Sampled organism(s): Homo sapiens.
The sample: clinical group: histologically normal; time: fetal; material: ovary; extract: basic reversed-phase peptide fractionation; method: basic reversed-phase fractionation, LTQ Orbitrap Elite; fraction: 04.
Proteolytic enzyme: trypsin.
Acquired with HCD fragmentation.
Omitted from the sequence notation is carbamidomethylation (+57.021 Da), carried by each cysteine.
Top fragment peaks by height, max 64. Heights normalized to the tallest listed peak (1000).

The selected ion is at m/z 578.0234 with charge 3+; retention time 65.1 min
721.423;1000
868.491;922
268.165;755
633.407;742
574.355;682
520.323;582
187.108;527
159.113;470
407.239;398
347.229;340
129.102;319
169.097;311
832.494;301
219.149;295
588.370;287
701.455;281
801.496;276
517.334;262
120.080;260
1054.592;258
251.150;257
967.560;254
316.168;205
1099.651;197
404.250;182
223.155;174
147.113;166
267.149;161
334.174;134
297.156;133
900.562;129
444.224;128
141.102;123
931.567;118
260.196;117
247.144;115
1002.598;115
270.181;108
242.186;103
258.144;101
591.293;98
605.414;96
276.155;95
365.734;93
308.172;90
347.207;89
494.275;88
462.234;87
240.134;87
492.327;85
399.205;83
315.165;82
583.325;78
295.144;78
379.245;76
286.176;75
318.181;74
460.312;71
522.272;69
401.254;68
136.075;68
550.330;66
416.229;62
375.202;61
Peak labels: 147.113 is y1, 276.155 is y2, 404.250 is y3, 517.334 is y4, 588.370 is y5, 701.455 is y6, 832.494 is y7, 931.567 is y8, 1002.598 is y9, 1099.651 is y10, 550.330 is y10++, 251.150 is b2, 308.172 is b3, 407.239 is b4, 520.323 is b5, 633.407 is b6, 365.734 is b7++, 801.496 is b8, 401.254 is b8++, 900.562 is b9, 129.102 is y1-H2O, 258.144 is y2-H2O, 286.176 is y5-NH3++, 223.155 is a2, 379.245 is a4, 492.327 is a5, 605.414 is a6, 268.165 is int(PAV), 270.181 is int(LGV), 316.168 is int(MLA), 399.205 is int(PAVM), 583.325 is int(PAVMLA)
Match: HLGVILPAVMLALKEK - 99%
Modified residues: none | Formula: C81H142N20O19S | Bond coverage: 14 of 15 | Source protein: Stalled ribosome sensor GCN1 (GCN1, Q92616) | Position in protein: 2108-2123 | Neutral mass: 1731.048 Da | Order not fixed by the main ion series: H1-L2